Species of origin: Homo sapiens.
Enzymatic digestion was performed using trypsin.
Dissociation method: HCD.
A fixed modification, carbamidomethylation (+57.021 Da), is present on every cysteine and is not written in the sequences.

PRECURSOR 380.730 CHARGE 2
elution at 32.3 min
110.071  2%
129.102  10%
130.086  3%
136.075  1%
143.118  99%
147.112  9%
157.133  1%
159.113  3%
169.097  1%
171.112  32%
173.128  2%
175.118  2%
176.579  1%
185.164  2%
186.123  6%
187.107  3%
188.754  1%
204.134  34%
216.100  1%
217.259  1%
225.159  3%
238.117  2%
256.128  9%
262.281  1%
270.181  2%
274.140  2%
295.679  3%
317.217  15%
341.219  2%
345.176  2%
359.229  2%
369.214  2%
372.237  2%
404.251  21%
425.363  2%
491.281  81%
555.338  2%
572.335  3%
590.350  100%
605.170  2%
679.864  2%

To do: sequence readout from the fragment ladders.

Precursor neutral mass is 759.445 Da (m/z 380.730, charge state 2+).

y series, read from the C-terminus, starting from water plus a proton (19.018):
y1 147.112: +128.094 = K
y2 204.134: +57.022 = G
y3 317.217: +113.083 = L/I
y4 404.251: +87.034 = S
y5 491.281: +87.030 = S
y6 590.350: +99.069 = V
Intact peptide (MH+) less the final y ion: 170.10 = possibly A + V, or G + L/I

The b series goes from the N-terminus, and its starting value is a proton (1.007):
b2 171.112: +170.105 = possibly A + V, or G + L/I
b3 270.181: +99.069 = V

That gives [gap 170.105]VSSLGK; these steps do not settle the rest. Any L could be I.

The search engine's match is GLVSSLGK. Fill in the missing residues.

GL accounts for the 170.105 gap (calc. 170.106).
Its calculated mass is 759.449 Da, and the precursor gives 759.445.

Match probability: 99%
Annotated peaks: y1-H2O at 129.102, y1-NH3 at 130.086, a2 at 143.118, y1 at 147.112, b2 at 171.112, y2-H2O at 186.123, y2-NH3 at 187.107, y2 at 204.134, int. VSS-H2O at 256.128, b3 at 270.181, int. VSS at 274.140, y6^2 at 295.679, y3 at 317.217, int. SSLG at 345.176, y4 at 404.251, y5 at 491.281, y6-H2O at 572.335, y6 at 590.350